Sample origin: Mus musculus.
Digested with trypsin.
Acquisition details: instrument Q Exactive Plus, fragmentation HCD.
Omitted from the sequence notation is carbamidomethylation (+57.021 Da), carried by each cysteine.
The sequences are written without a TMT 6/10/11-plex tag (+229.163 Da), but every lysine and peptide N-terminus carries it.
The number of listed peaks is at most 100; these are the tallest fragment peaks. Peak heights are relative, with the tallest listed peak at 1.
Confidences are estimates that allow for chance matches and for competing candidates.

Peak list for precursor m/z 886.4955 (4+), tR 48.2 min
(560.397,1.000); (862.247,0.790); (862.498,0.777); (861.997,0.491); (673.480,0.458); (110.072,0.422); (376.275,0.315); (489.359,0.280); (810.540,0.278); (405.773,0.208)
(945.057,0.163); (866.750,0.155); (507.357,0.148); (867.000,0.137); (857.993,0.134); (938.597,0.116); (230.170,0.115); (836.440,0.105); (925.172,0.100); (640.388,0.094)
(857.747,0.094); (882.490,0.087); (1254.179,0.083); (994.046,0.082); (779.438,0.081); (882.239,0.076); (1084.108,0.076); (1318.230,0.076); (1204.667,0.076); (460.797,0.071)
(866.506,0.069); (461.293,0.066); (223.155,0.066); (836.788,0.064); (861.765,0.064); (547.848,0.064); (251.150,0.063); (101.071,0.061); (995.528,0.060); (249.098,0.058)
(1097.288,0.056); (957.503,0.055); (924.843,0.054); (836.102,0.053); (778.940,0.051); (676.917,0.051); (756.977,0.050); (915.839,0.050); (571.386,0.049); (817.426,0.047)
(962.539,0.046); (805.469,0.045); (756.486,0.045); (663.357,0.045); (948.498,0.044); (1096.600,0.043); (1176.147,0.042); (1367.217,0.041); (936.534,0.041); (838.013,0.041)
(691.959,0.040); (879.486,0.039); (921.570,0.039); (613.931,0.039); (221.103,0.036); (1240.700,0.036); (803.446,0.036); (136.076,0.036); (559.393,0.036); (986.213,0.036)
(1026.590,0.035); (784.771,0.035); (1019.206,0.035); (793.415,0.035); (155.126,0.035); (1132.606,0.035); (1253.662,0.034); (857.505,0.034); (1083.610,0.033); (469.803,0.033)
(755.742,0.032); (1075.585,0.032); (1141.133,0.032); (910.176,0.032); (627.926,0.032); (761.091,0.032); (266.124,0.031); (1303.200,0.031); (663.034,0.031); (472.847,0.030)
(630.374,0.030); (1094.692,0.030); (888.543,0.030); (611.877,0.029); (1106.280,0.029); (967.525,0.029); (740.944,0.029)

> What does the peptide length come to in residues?
Length: 23 residues.

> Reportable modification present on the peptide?
The answer is yes: phosphorylation on S3.

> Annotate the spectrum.
y1 at 376.275, y2 at 489.359, y3 at 560.397, y4 at 673.480, y5 at 810.540, y5^2+ at 405.773, y6 at 938.597, y6^2+ at 469.803, y8 at 1094.692, y8^2+ at 547.848, y10^2+ at 611.877, y11^2+ at 640.388, y13^2+ at 778.940, y16^2+ at 967.525, b2^2+ at 472.847, b5^2+ at 676.917, b6^2+ at 740.944, b7^2+ at 805.469, b9^2+ at 936.534, b10^2+ at 994.046, b10^3+ at 663.034, b11^2+ at 1075.585, b12^2+ at 1132.606, b14^3+ at 793.415, b16^2+ at 1253.662, b16^3+ at 836.102, b18^2+ at 1367.217, b19^3+ at 957.503, y6-NH3 at 921.570, y6-NH3^2+ at 461.293, b3-H3PO4^2+ at 507.357, b4-H3PO4^2+ at 571.386, b5-H3PO4^2+ at 627.926, b6-H3PO4^2+ at 691.959, b7-H3PO4^2+ at 756.486, b8-H3PO4^2+ at 838.013, b10-H3PO4^2+ at 945.057, b11-H3PO4^2+ at 1026.590, b12-H3PO4^2+ at 1083.610, b15-H3PO4^2+ at 1176.147, b16-H3PO4^2+ at 1204.667, b18-H3PO4^2+ at 1318.230, parent-H3PO4^4+ at 861.997, parent-NH3^4+ at 882.239, internal-HI-CO at 223.155, internal-HI at 251.150, internal-QH at 266.124, imm Q at 101.071, imm H at 110.072, imm Y at 136.076, tag ion at 230.170, y13^2+ isotope at 779.438, b16^3+ isotope at 836.440, parent-H3PO4^4+ isotope at 862.247, parent-H3PO4^4+ 2nd isotope at 862.498, parent-NH3^4+ isotope at 882.490, b12-H3PO4^2+ isotope at 1084.108

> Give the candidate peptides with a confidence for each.
* KKS(ph)QIQEYVDYNGGAGVQHIALK | 0.99

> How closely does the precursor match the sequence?
The theoretical value, m/z 886.4940, yields a relative error of +1.7 ppm.

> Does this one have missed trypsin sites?
2, on the C-terminal side of K1 and K2.

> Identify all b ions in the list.
b2, b5, b6, b7, b9, b10, b11, b12, b14, b16, b18 and b19.

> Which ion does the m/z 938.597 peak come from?
It is y6 at m/z 938.597: the last 6 residues (QHIALK), charge 1+.